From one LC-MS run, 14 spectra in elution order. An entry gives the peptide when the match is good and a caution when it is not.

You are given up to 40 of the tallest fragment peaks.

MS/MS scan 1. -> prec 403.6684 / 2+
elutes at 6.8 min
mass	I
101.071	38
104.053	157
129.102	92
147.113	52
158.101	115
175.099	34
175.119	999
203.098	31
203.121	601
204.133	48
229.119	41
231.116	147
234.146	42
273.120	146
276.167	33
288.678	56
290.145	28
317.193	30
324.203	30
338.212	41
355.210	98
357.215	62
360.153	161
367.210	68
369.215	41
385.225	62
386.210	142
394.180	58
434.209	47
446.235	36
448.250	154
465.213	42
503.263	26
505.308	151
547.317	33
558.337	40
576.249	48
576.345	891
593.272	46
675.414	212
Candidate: M(+15.99)AGHSCGK - 60%
Precursor neutral mass: 805.322 Da
Peak labels:
ion	m/z
y1	147.113
y2	204.133
y4	394.180
y1-H2O	129.102
M immonium	104.053

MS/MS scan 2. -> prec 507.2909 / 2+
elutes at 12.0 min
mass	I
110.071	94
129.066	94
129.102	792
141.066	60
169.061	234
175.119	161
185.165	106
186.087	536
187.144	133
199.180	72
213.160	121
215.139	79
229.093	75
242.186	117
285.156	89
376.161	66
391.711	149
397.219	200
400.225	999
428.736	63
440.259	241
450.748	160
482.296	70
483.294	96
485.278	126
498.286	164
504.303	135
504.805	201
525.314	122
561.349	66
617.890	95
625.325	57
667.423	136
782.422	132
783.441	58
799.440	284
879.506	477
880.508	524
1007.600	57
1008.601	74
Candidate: LTPEEIRR - 35%
Precursor neutral mass: 1012.567 Da
Peak labels:
ion	m/z
y1	175.119
y6	799.440
y6²⁺	400.225
y7²⁺	450.748
b2	215.139
y6-NH3	782.422
y6-NH3²⁺	391.711
a2	187.144
parent-H2O²⁺	498.286

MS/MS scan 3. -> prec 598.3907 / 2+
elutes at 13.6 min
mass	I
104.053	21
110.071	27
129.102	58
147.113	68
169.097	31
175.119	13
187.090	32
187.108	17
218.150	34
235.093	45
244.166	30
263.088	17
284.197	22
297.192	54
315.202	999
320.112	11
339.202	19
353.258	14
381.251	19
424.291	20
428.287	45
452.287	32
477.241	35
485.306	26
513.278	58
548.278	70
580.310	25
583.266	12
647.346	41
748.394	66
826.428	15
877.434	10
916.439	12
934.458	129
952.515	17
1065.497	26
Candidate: LDLIVTLIPAK - 45%
Precursor neutral mass: 1194.767 Da
Peak labels:
ion	m/z
y1	147.113
y2	218.150
y3	315.202
y4	428.287
y1-H2O	129.102
y3-H2O	297.192
int PA	169.097
Looks chimeric with: MMGETVAGSASR [z=2] - y1 175.119, b2 263.088, b3 320.112, y5 477.241, y6 548.278, y7 647.346, y8 748.394, y9 877.434, y10 934.458, y11 1065.497

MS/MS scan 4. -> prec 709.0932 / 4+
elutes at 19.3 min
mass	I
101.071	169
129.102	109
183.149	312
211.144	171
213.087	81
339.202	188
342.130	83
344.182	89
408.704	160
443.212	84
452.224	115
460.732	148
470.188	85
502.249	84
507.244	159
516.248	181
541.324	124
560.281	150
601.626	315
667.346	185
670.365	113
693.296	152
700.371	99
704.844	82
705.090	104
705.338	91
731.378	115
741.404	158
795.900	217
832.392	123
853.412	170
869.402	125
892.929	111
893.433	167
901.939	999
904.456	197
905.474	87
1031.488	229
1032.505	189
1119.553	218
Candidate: not identified
Precursor neutral mass: 2832.344 Da

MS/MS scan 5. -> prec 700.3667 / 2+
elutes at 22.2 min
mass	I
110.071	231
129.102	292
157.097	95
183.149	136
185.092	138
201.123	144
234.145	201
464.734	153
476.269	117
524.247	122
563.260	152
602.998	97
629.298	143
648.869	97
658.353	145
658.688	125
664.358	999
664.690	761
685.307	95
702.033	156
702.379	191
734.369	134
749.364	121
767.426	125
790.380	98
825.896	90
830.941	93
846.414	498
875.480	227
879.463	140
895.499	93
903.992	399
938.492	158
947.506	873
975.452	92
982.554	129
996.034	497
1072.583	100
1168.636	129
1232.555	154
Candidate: VESHAPAILDGYK - 45%
Precursor neutral mass: 1398.719 Da
Peak labels:
ion	m/z
y9	947.506
b5	524.247
y1-H2O	129.102
a2	201.123
H immonium	110.071

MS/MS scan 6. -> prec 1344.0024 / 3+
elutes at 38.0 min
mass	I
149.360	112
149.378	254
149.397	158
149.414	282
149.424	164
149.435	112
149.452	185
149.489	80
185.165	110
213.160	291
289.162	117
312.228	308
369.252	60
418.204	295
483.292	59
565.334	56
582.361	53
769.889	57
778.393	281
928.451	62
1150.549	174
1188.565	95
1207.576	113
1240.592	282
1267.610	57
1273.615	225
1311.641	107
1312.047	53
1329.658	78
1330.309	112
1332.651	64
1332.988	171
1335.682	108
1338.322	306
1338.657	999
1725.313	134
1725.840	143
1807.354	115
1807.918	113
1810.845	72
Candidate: VLVVGNPCNTNALIAMHNASGVPSDRFFAMTRLDENR - 60%
Precursor neutral mass: 4028.985 Da
Peak labels:
ion	m/z
y2	289.162
y3	418.204
y12²⁺	778.393
b2	213.160
b3	312.228
b6	582.361
b6-NH3	565.334
a2	185.165
parent-NH3³⁺	1338.322
int LVVG	369.252
parent-NH3³⁺ isotope	1338.657

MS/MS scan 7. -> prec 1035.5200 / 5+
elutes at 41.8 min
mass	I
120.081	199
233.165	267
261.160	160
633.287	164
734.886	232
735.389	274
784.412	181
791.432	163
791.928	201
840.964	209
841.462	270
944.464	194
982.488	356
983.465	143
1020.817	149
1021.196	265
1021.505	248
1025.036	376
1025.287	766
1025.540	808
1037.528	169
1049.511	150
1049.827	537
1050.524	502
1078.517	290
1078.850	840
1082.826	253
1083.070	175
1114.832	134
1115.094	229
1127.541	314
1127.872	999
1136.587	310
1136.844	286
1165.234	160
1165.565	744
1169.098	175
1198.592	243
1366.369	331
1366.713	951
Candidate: no reliable match
Precursor neutral mass: 5172.564 Da

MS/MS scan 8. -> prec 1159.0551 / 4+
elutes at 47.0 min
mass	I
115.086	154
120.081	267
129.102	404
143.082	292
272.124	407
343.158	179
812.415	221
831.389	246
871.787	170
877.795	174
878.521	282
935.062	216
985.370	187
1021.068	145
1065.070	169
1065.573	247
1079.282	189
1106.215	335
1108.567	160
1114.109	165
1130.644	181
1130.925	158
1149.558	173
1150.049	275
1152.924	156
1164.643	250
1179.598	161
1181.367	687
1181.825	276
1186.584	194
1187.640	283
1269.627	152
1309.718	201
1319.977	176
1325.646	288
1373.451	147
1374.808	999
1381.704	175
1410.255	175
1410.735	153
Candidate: none found
Precursor neutral mass: 4632.191 Da

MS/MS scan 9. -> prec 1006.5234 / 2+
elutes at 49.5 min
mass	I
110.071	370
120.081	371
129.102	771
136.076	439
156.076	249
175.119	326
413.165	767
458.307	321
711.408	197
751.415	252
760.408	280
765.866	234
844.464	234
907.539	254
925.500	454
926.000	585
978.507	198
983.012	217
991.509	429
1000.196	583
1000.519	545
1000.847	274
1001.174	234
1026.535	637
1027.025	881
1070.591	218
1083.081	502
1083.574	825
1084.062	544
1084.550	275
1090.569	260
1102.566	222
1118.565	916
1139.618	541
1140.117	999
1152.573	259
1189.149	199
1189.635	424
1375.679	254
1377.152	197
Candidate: unknown
Precursor neutral mass: 2011.032 Da

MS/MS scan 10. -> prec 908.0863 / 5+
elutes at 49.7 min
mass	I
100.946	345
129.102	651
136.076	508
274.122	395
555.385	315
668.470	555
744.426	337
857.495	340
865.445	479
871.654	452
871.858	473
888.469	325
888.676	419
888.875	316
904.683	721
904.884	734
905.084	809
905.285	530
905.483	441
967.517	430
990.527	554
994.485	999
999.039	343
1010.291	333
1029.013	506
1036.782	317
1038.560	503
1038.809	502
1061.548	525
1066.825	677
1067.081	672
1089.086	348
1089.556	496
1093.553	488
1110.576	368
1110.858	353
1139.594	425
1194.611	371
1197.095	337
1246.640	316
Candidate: unidentified
Precursor neutral mass: 4535.395 Da
Part of the spectrum fits: LKSIIIPSVSFEDTTVEDAIDYLR [z=3] - b5 555.385, b6 668.470, y7 865.445, y8 994.485, y9 1093.553

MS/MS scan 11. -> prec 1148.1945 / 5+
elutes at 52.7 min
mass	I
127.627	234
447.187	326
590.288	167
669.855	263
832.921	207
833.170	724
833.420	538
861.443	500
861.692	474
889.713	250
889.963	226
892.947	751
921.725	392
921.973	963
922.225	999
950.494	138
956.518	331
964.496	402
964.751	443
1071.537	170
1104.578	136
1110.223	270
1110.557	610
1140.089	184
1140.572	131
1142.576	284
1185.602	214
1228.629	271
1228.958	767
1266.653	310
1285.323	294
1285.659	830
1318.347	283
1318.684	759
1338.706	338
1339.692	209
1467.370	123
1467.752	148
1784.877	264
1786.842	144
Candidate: not identified
Precursor neutral mass: 5735.936 Da

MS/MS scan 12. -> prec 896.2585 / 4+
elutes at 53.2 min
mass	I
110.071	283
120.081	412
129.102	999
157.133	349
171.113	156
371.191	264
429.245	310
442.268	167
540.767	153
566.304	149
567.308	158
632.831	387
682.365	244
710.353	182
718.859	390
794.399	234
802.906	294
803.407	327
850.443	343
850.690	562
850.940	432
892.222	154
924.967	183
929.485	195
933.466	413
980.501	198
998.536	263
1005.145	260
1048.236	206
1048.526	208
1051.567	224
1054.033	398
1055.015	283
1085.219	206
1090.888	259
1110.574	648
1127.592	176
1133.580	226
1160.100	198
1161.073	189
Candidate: unknown
Precursor neutral mass: 3581.005 Da

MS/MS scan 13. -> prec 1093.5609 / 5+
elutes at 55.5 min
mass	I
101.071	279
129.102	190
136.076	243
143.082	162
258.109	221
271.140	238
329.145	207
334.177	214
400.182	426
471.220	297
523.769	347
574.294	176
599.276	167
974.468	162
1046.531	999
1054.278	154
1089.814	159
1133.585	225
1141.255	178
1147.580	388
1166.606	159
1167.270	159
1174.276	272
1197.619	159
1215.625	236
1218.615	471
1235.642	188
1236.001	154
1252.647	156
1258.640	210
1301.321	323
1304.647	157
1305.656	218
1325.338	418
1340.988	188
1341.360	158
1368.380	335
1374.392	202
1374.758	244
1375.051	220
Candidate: no reliable match
Precursor neutral mass: 5462.768 Da

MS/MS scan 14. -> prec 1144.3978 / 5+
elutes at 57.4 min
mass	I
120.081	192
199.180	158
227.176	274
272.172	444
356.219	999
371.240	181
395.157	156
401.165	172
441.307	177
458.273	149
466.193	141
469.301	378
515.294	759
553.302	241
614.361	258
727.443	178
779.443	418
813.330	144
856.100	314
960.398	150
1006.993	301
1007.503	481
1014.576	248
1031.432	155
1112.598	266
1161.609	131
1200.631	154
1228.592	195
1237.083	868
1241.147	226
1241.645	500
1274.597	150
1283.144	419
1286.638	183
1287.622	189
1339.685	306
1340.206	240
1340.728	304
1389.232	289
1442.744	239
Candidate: unidentified
Precursor neutral mass: 5716.953 Da

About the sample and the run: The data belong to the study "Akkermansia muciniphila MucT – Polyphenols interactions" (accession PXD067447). Taxon: Akkermansia muciniphila ATCC BAA-835. Experimental condition: strain: MucT (ATCC BAA-835); material: cells; medium: basal medium; treatment: vehicle control; time: 21 h. Enzymatic digestion was performed using trypsin. Fragmentation was carried out by HCD, with Orbitrap Exploris 480 as the instrument.